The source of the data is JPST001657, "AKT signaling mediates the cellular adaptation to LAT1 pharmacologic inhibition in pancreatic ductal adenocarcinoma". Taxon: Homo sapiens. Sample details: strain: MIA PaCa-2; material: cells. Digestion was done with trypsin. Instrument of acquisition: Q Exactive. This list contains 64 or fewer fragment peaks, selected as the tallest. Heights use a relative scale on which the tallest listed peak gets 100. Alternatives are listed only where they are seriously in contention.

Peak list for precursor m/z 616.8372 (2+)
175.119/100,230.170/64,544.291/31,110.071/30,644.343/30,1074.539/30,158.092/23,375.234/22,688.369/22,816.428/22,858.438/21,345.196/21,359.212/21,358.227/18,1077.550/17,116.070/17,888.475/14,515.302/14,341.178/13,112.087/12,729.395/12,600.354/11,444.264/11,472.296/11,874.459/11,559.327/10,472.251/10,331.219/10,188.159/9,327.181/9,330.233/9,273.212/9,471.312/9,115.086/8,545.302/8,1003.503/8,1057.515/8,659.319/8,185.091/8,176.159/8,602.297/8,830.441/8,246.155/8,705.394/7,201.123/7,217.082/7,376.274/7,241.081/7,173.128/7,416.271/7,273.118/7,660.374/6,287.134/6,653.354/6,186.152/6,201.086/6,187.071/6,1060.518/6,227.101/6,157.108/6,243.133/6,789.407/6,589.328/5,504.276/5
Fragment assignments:
112.087  imm R-NH3
157.108  y1-H2O
158.092  y1-NH3
175.119  y1
230.170  cleaved tag
345.196  b1
375.234  y3
416.271  a2
444.264  b2
472.251  y4-H2O
515.302  b3
589.328  y5
644.343  b4
789.407  y7
830.441  a6
858.438  b6
888.475  y8
Peptide call: (tmt)-DVAEVDTVR
ID confidence: 99%
Other candidates: none
PTMs: a TMT 6/10/11-plex tag on the N-terminus | Formula: C49[13C]4H90N13[15N]O19 | Precursor error: -1.0 ppm | Cleavages seen: 6 of 8 | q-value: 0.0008 | From protein: Plectin (PLEC, Q15149) | Protein positions: 3146-3154 | Taxon: Homo sapiens | Stretches of unproven order: V5-D6, T7-V8